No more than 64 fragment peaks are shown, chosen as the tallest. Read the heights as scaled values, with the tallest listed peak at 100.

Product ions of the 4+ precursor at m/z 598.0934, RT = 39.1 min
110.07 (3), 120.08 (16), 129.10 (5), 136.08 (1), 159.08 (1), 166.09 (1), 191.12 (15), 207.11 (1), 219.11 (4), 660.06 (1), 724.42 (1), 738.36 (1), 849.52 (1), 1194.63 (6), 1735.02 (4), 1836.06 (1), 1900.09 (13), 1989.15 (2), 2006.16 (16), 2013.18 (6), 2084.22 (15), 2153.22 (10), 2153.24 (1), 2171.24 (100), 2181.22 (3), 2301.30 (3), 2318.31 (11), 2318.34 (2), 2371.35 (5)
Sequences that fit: {"AFSALPRWKQQNLKKEKGLF": "fairly high, 90%"}
Modifications: none | Monoisotopic mass: 2388.3430 Da | Error: +0.6 ppm | Intensity explained: 75% | Cleavages seen: 7 of 19 | Protein: Villin-1 (VIL1, P09327) | Protein positions: 808-827 | Protein's organism: Homo sapiens | Observed mass: 2388.344 Da
Matched peaks: F immonium (120.08), internal-SA (159.08), y1 (166.09), a2 (191.12), b2 (219.11), y18+++ (724.42), y7 (849.52), y15 (1900.09), y16 (2013.18), y17 (2084.22), y18-H2O (2153.24), y18 (2171.24), y19-NH3 (2301.30), y19 (2318.31)

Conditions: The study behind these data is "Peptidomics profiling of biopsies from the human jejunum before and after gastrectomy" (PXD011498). Species: Homo sapiens. Biopsies were homogenised in 6 M guanidine HCl, proteins were precipitated with 80% acetonitrile, and peptides were cleaned by HLB micro-elution SPE, then reduced and alkylated. Nano/normal-flow LC-MS/MS ran on a Q Exactive Plus with data-dependent acquisition; peptides were identified in Peaks. Recorded for this sample: material: jejunum biopsy tissue; extract: peptides, guanidine HCl homogenate, acetonitrile precipitation, HLB solid phase extraction, reduced and alkylated. A protease was not used on the sample before the peptides were measured.